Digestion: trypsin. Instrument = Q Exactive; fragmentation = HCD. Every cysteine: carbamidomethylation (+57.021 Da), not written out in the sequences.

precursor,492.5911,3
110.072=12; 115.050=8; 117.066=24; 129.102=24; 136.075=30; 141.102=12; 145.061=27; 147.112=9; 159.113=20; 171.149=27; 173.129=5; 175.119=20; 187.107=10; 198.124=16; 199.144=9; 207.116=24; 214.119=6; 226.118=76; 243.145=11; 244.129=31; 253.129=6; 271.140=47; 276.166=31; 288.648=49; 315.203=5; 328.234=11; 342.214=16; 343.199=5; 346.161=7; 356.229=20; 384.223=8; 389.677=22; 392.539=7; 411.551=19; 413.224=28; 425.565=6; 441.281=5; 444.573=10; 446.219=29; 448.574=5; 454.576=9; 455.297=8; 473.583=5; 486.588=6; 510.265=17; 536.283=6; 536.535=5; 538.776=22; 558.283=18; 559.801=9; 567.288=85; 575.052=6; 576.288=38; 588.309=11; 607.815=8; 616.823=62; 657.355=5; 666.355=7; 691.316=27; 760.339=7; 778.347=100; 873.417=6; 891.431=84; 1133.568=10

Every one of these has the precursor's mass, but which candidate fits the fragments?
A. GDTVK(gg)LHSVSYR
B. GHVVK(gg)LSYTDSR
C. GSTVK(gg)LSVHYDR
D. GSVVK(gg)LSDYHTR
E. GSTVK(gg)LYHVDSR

D fits best.

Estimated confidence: firm, 99%
Peak labels: 110.072 [imm(H)] | 117.066 [a2] | 136.075 [imm(Y)] | 145.061 [b2] | 159.113 [internal SV-CO] | 171.149 [internal VV-CO] | 175.119 [y1] | 187.107 [internal SV] | 199.144 [internal VV] | 207.116 [y3²⁺] | 226.118 [b3-H2O] | 244.129 [b3] | 276.166 [y2] | 288.648 [y4²⁺] | 315.203 [a4] | 328.234 [internal K(gg)L-CO] | 342.214 [internal VK(gg)] | 343.199 [b4] | 346.161 [y5²⁺] | 356.229 [internal K(gg)L] | 384.223 [b7-H2O²⁺] | 389.677 [y6²⁺] | 411.551 [y9³⁺] | 413.224 [y3] | 441.281 [internal VVK(gg)] | 444.573 [y10³⁺] | 446.219 [y7²⁺] | 455.297 [internal VK(gg)L] | 473.583 [y11³⁺] | 486.588 [parent-H2O³⁺] | 558.283 [y4-H2O] | 567.288 [y8²⁺] | 576.288 [y4] | 607.815 [y9-H2O²⁺] | 616.823 [y9²⁺] | 657.355 [y10-H2O²⁺] | 666.355 [y10²⁺] | 691.316 [y5] | 760.339 [y6-H2O] | 778.347 [y6] | 873.417 [y7-H2O] | 891.431 [y7] | 1133.568 [y8]